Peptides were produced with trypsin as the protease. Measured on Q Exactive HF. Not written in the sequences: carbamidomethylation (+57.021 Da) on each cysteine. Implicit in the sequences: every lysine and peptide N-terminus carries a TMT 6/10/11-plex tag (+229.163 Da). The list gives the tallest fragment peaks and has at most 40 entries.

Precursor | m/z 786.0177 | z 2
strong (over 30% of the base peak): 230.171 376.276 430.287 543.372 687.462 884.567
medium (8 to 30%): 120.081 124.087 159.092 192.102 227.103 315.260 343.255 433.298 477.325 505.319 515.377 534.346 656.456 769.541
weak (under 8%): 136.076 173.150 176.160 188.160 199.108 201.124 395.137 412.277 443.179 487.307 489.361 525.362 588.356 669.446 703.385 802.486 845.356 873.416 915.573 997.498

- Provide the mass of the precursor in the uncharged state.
  It is 1570.021 Da, since (m/z − 1.00728) × 2 gives that value.

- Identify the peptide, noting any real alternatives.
  ISIILDPLTK - confident

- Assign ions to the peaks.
  376.276 = y1; 477.325 = y2; 687.462 = y4; 802.486 = y5; 915.573 = y6; 343.255 = b1; 430.287 = b2; 543.372 = b3; 656.456 = b4; 769.541 = b5; 884.567 = b6; 669.446 = y4-H2O; 412.277 = b2-H2O; 525.362 = b3-H2O; 315.260 = a1; 515.377 = a3; 201.124 = SI internal; 230.171 = intact tag